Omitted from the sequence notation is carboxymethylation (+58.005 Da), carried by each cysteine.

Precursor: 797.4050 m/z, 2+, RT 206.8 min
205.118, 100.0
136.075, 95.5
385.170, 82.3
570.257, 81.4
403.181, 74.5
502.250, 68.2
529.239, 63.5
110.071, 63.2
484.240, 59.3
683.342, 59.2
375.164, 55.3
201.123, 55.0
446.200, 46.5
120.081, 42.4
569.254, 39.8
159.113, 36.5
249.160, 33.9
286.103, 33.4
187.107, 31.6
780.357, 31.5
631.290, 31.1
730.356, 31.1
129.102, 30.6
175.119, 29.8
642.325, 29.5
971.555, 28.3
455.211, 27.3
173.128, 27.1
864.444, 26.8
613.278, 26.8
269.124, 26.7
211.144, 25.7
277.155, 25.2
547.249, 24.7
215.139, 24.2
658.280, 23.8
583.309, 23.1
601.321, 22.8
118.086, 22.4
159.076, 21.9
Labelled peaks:
118.086: y1 +V
205.118: y2 +S
864.444: y8
187.107: b2 +VS
403.181: b4 +DT
502.250: b5 +V
601.321: b6 +V
730.356: b7 +E
385.170: b4-H2O
484.240: b5-H2O
583.309: b6-H2O
159.113: a2
173.128: internal-TV-CO
201.123: internal-TV
215.139: internal-TL
375.164: internal-PYN
446.200: internal-PYNA
547.249: internal-PYNAT
136.075: imm. Y
Top hit: VSDTVVEPYNATLSV - 99%
Mods: none; Formula: C70H112N16O26; Matched intensity: 54%; Backbone bonds with an ion: 7 of 14; Measured neutral mass: 1592.795 Da

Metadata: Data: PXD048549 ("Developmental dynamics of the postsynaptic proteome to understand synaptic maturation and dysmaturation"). Species listed for the study: Callithrix jacchus and Mus musculus. Sample details: health: normal; time: adult; extract: postsynaptic density fraction. The enzyme used for digestion was trypsin. Tandem mass spectra were obtained on Q Exactive HF-X by means of HCD fragmentation.